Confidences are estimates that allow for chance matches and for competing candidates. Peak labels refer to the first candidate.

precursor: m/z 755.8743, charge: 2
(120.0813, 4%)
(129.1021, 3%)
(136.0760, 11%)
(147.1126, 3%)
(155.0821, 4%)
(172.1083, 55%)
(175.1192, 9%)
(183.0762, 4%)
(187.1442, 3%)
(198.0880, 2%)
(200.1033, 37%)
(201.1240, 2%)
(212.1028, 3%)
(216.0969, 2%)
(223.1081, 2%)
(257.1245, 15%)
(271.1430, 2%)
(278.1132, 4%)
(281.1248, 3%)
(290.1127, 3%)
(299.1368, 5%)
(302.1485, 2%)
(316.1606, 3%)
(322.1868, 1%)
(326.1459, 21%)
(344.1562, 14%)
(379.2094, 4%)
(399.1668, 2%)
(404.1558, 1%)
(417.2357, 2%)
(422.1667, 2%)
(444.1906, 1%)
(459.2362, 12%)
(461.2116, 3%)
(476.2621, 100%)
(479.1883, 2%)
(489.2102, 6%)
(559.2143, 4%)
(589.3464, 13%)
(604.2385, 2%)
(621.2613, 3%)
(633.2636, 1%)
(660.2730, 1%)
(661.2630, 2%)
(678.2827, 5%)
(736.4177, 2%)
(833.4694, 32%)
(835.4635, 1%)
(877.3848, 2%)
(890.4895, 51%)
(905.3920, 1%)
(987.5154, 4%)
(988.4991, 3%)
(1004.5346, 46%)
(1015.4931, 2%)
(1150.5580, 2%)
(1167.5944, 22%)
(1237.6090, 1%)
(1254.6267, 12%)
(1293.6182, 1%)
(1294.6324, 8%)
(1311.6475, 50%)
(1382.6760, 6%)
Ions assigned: 175.1192 is y1 +R, 322.1868 is y2 +F, 379.2094 is y3 +G, 476.2621 is y4 +P, 589.3464 is y5 +L, 736.4177 is y6 +F, 833.4694 is y7 +P, 417.2357 is y7++, 890.4895 is y8 +G, 1004.5346 is y9 +N, 1167.5944 is y10 +Y, 1254.6267 is y11 +S, 1311.6475 is y12 +G, 1382.6760 is y13 +A, 200.1033 is b2 +[Carbamidomethyl]-AA, 257.1245 is b3 +G, 344.1562 is b4 +S, 621.2613 is b6 +YN, 678.2827 is b7 +G, 459.2362 is y4-NH3, 1150.5580 is y10-NH3, 1237.6090 is y11-NH3, 1294.6324 is y12-NH3, 326.1459 is b4-H2O, 489.2102 is b5-H2O, 604.2385 is b6-NH3, 660.2730 is b7-H2O, 661.2630 is b7-NH3, 172.1083 is a2, 316.1606 is a4, 155.0821 is internal GP, 198.0880 is internal AGS-H2O, 216.0969 is internal AGS, 278.1132 is internal YN, 302.1485 is internal GPF, 422.1667 is internal GSYN, 120.0813 is Imm-F, 136.0760 is Imm-Y
Top hit: [Carbamidomethyl]-AAGSYNGPFLPGFR [likely]

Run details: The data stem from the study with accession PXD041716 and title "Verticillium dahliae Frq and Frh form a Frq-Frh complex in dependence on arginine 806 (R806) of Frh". Taxonomy: Verticillium dahliae JR2. The sample: strain: JR2; material: mycelium; medium: simulated xylem medium; time: 2 days; extract: GFP pull-down eluate. Digested with trypsin. The instrument in this experiment was Q Exactive HF. Fragment m/z values are singly charged equivalents where a charge could be assigned, and as recorded otherwise.